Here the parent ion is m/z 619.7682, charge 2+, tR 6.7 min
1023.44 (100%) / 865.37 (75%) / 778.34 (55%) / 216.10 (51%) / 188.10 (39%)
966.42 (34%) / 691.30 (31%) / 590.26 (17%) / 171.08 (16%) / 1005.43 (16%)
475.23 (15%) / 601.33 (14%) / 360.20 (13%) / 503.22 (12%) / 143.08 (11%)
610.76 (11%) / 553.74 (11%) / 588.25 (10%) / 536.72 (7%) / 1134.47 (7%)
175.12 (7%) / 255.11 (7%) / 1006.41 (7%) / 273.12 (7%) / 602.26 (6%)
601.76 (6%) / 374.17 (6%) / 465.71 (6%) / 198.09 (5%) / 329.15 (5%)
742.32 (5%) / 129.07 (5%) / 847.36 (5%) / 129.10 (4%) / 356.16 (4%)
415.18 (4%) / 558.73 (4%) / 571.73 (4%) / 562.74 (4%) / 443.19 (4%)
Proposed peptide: NTGTSSTDDNAR
Est. probability: 99%
Lower-ranked matches: none
Molecular formula: C45H75N17O24 | Theoretical neutral mass: 1237.5171 Da | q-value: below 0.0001 | Protein: TerC family protein (DVU_0567, Q72EL1) | Protein positions: 348-359 | Organism: Nitratidesulfovibrio vulgaris | Residues whose order the peaks leave open: N1-T2, N10-A11
Fragment annotation: 175.12 = y1, 188.10 = a2, 198.09 = b2-H2O, 216.10 = b2, 255.11 = b3-H2O, 273.12 = b3, 356.16 = b4-H2O, 360.20 = y3, 374.17 = b4, 443.19 = b5-H2O, 475.23 = y4, 503.22 = y10-H2O²⁺, 553.74 = y11-H2O²⁺, 590.26 = y5, 610.76 = p-H2O²⁺, 691.30 = y6, 778.34 = y7, 847.36 = y8-H2O, 865.37 = y8, 966.42 = y9, 1005.43 = y10-H2O, 1006.41 = y10-NH3, 1023.44 = y10

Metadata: Organisms in this study: Nitratidesulfovibrio vulgaris str. Hildenborough and Methanococcus maripaludis S2. Conditions of this sample: material: whole cells; medium: CCMA medium, anaerobic, 37 °C; time: stationary phase. Enzyme used for proteolysis: trypsin. For these measurements the instrument was Orbitrap Exploris 480 and fragmentation was done by HCD.